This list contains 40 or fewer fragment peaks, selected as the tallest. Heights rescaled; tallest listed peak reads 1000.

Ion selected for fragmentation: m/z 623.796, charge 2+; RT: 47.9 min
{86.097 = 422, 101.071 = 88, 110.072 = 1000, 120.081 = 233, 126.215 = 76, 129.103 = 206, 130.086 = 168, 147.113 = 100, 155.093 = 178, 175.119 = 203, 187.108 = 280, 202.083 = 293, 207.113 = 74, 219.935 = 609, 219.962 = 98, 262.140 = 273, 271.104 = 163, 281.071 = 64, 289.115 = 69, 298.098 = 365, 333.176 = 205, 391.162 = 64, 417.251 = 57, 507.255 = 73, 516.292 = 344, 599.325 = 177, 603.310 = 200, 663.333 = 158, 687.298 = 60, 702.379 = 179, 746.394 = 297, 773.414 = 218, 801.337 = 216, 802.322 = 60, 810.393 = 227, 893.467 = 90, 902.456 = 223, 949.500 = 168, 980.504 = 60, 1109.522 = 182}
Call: HC[Carbamidomethyl]FLENIADK
Certainty: secure
PTMs: carbamidomethylation on C2
Molecular formula: C54H83N15O17S
Theoretical neutral mass: 1245.5812 Da
Intensity explained: 44%
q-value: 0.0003
Protein match: Ryanodine receptor (RyR, Q24498)
Precursor neutral mass: 1245.577 Da
Stretches of unproven order: F3-E5
What each peak is:
immonium L/I	86.097
immonium H	110.072
immonium F	120.081
y_1-H2O	129.103
y_1-NH3	130.086
y_1	147.113
y_2	262.140
b_2	298.098
y_3	333.176
b_5	687.298
b_6	801.337
y_8	949.500
y_9	1109.522
Likely co-fragmented peptide: LTQEAVADLER/2 at m/z 622.83, with y_1 175.119, y_5 603.310, y_6 702.379, y_7 773.414, y_8 902.456

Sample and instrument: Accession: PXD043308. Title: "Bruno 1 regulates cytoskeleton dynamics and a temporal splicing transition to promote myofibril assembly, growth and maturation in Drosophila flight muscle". Sample species: Drosophila melanogaster. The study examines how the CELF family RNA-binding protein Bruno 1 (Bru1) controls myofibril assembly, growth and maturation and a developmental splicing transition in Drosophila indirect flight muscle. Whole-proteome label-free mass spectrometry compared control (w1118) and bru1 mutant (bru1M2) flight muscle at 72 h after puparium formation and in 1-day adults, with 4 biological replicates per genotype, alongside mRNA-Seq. The sample: material: flight muscle. Proteins were proteolysed with trypsin. Acquisition details: instrument Q Exactive HF, fragmentation HCD.